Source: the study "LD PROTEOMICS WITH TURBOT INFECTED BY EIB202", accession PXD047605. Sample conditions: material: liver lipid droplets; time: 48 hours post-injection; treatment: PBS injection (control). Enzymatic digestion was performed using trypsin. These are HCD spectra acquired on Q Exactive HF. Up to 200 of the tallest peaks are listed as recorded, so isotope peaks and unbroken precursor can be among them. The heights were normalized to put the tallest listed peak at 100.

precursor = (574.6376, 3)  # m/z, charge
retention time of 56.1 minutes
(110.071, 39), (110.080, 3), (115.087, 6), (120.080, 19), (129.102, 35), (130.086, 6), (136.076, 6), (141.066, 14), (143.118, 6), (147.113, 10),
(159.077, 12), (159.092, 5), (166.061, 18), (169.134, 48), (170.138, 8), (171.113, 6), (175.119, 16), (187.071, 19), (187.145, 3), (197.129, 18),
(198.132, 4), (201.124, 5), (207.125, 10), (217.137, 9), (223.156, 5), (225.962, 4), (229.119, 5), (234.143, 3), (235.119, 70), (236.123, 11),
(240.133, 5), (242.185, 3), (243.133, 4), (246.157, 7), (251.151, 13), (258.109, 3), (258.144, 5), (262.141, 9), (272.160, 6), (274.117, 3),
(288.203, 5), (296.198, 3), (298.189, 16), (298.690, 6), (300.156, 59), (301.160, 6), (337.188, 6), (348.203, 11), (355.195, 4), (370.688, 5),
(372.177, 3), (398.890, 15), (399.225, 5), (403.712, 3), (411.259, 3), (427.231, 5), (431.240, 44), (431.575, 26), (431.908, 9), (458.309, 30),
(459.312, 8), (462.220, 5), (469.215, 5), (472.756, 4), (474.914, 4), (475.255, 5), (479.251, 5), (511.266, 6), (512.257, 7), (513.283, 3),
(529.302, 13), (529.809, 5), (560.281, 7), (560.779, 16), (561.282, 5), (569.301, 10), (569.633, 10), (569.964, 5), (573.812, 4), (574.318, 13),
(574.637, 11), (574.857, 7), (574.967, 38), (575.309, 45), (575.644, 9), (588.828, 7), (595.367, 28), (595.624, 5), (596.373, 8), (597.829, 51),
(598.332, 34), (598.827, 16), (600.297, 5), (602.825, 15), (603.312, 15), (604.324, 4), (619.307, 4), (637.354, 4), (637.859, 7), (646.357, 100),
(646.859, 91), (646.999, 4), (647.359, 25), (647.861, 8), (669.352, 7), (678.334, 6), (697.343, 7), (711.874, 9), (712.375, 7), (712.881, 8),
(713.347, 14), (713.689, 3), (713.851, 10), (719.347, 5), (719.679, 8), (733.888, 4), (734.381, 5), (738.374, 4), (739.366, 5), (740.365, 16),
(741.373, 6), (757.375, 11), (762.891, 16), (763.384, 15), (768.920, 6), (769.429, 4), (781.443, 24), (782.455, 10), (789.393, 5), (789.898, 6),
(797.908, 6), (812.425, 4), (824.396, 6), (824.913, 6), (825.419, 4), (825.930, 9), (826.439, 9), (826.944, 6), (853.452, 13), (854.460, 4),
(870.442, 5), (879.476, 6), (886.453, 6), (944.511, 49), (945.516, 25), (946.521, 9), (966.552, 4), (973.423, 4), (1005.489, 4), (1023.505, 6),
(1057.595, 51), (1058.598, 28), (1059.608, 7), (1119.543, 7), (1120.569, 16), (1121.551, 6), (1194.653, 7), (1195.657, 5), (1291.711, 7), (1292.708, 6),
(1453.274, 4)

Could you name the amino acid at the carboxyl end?
R = arginine.

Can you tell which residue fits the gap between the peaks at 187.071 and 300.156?
The observed gap, 113.085, agrees with the residue mass of leucine or isoleucine (L/I), 113.084.

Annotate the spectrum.
175.12 is y1, 288.20 is y2, 458.31 is y4, 595.37 is y5, 298.19 is y5++, 781.44 is y6, 944.51 is y7, 472.76 is y7++, 1057.60 is y8, 529.30 is y8++, 1194.65 is y9, 597.83 is y9++, 1291.71 is y10, 646.36 is y10++, 711.87 is y11++, 825.93 is y13++, 187.07 is b2, 300.16 is b3, 159.08 is a2, 272.16 is a3, 574.64 is prec+++, 143.12 is GL-CO internal, 171.11 is GL internal, 201.12 is DL-CO internal, 207.13 is PH-CO internal, 223.16 is HL-CO internal, 229.12 is DL internal, 235.12 is PH internal, 251.15 is HL internal, 348.20 is PHL internal, 511.27 is PHLY internal, 600.30 is HLYW internal, 697.34 is PHLYW internal, 110.07 is H immonium, 136.08 is Y immonium, 159.09 is W immonium, 236.12 is PH internal isotope, 298.69 is y5++ isotope, 301.16 is b3 isotope, 459.31 is y4 isotope, 596.37 is y5 isotope, 598.33 is y9++ isotope, 646.86 is y10++ isotope, 647.36 is y10++ 2nd isotope, 647.86 is y10++ 3rd isotope, 712.38 is y11++ isotope, 712.88 is y11++ 2nd isotope, 826.44 is y13++ isotope, 826.94 is y13++ 2nd isotope, 945.52 is y7 isotope, 946.52 is y7 2nd isotope, 1058.60 is y8 isotope, 1059.61 is y8 2nd isotope, 1195.66 is y9 isotope, 1292.71 is y10 isotope

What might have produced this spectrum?
1) ADLMPHLYWHGLLR, almost certain
Likely co-fragmented peptide: KQELEEILHDLEAR (3+, m/z 574.97): 246.16 is y2, 603.31 is y5, 740.37 is y6, 757.38 is b6, 853.45 is y7